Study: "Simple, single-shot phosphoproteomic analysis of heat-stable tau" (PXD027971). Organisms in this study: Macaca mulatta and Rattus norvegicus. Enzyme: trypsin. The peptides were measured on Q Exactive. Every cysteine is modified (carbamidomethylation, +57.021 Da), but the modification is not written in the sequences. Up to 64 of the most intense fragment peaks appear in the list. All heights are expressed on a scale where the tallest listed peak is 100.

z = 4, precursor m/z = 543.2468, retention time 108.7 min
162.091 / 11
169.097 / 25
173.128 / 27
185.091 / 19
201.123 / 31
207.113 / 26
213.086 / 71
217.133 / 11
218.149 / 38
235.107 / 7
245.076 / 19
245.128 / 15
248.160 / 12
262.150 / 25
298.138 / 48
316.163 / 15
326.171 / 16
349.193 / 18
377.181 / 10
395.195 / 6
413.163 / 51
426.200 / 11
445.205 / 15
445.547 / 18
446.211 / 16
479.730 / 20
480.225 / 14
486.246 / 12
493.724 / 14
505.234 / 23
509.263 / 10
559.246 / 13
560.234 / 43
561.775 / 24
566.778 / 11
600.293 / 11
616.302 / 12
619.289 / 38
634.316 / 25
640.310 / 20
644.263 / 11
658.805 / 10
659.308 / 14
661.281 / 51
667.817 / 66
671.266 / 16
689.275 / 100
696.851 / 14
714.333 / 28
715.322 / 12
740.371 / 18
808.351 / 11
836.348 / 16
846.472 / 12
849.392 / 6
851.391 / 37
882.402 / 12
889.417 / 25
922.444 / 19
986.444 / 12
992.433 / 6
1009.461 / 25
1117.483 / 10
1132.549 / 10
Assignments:
218.15 → y2
349.19 → y3
486.25 → y4
600.29 → y5
714.33 → y6
851.39 → y7
426.20 → y7 2+
1009.46 → y9
505.23 → y9 2+
561.78 → y10 2+
619.29 → y11 2+
667.82 → y12 2+
445.55 → y12 3+
245.13 → b2
316.16 → b3
445.21 → b4
560.23 → b5
689.28 → b6
836.35 → b7
201.12 → y2-NH3
992.43 → y9-NH3
658.81 → y12-H2O 2+
659.31 → y12-NH3 2+
671.27 → b6-H2O
217.13 → a2
661.28 → a6
808.35 → a7
169.10 → PA internal
185.09 → PD-CO internal
213.09 → PD internal
245.08 → ED internal
298.14 → PAE internal
326.17 → PDL internal
413.16 → PAED internal
Candidate sequences:
- FPAEDEFPDLSAHNNHMAK (0.98)
Mods: none
Calculated monoisotopic mass: 2168.9586 Da
Mass error: -0.2 ppm
Bonds covered: 15 of 18
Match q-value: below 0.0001
Species: Macaca mulatta
Neutral mass: 2168.958 Da
Order not fixed by the main ion series: F1-P2, S11-A12, A18-K19